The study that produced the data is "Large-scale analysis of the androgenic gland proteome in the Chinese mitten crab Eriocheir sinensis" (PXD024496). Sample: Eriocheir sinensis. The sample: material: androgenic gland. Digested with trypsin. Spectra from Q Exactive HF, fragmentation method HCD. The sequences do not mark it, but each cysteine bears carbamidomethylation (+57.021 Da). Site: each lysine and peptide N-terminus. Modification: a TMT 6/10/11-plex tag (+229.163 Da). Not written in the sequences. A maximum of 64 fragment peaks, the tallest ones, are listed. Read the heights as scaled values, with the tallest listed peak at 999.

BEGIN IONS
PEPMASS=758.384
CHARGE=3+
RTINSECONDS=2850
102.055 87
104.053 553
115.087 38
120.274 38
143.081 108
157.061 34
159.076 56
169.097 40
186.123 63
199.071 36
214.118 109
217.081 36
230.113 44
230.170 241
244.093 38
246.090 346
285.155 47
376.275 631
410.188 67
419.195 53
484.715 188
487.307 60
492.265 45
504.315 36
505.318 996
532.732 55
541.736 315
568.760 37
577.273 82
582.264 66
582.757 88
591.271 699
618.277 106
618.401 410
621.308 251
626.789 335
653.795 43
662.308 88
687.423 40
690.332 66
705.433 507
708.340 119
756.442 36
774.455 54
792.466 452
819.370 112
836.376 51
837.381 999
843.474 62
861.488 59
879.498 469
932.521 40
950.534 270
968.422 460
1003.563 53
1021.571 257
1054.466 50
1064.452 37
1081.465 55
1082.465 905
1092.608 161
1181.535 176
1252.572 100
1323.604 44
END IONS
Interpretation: DFESEMNVAAASSSLEK - secure
Formula: C91[13C]8H159N21[15N]2O35S | Calculated mass: 2272.1299 Da | Bond coverage: 15 of 16 | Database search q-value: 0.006 | Observed mass: 2272.130 Da | Peptide ends: one end was not made by the enzyme | Stretches of unproven order: D1-F2
Fragment annotation: 102.055 (Imm-E), 104.053 (Imm-M), 115.087 (internal AA-CO), 143.081 (internal AA), 159.076 (internal AS), 186.123 (internal NV-CO), 199.071 (internal ES-H2O), 214.118 (internal NV), 217.081 (internal ES), 230.113 (internal AAS), 230.170 (cleaved tag), 246.090 (internal MN), 285.155 (internal NVA), 376.275 (y_1), 487.307 (y_2-H2O), 492.265 (b_2), 505.318 (y_2), 618.401 (y_3), 621.308 (b_3), 687.423 (y_4-H2O), 690.332 (b_4-H2O), 705.433 (y_4), 708.340 (b_4), 774.455 (y_5-H2O), 792.466 (y_5), 819.370 (b_5-H2O), 837.381 (b_5), 861.488 (y_6-H2O), 879.498 (y_6), 932.521 (y_7-H2O), 950.534 (y_7), 968.422 (b_6), 1003.563 (y_8-H2O), 1021.571 (y_8), 1054.466 (a_7), 1064.452 (b_7-H2O), 1082.465 (b_7), 1092.608 (y_9), 1181.535 (b_8), 1252.572 (b_9), 1323.604 (b_10)